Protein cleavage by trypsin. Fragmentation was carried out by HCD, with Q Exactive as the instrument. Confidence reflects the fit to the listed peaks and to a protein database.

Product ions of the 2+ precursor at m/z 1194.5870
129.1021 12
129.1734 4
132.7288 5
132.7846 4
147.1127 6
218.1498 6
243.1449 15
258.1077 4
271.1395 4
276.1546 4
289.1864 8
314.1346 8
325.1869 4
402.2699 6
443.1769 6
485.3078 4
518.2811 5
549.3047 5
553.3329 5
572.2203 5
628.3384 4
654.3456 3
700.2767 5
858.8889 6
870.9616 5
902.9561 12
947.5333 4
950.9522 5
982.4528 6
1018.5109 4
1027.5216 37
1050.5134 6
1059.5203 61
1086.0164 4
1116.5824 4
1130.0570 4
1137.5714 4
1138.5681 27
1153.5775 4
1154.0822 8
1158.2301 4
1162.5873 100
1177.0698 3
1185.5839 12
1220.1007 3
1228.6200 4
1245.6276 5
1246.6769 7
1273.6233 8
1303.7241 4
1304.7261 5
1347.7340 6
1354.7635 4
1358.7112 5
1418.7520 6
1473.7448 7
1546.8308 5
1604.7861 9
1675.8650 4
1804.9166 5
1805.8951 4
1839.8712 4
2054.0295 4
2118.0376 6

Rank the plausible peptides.
GGGVPTDEEQATGLEREIM[+15.9949]LAAK
Assignment confidence: high

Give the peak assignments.
y1: 147.11
y2: 218.15
y3: 289.19
y4: 402.27
y5: 549.30
y8: 947.53
y11: 1246.68
y12: 1347.73
y13: 1418.75
y14: 1546.83
y15: 1675.87
y16: 1804.92
y16 2+: 902.96
y19: 2118.04
y19 2+: 1059.52
y21 2+: 1137.57
b4: 271.14
b18: 1839.87
b21 2+: 1086.02
y1-H2O: 129.10
y5-CH4SO: 485.31
y13-CH4SO: 1354.76
y16-CH4SO 2+: 870.96
y19-CH4SO: 2054.03
y19-CH4SO 2+: 1027.52
a4: 243.14
prec-CH4SO 2+: 1162.59
prec-H2O 2+: 1185.58
int(PTD): 314.13
int(PTDE): 443.18
int(PTDEE): 572.22
int(PTDEEQ): 700.28

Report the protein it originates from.
Cytochrome c oxidase subunit 5B, mitochondrial (COX5B, P10606), residues 34 to 56.

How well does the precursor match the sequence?
Calculated m/z 1194.5892 implies an error of -1.8 ppm.

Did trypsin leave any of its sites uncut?
The enzyme failed to cut after R16, giving a count of 1.

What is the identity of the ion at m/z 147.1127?
m/z 147.1127 is due to y1, that is, the last residue (K), charge 1+.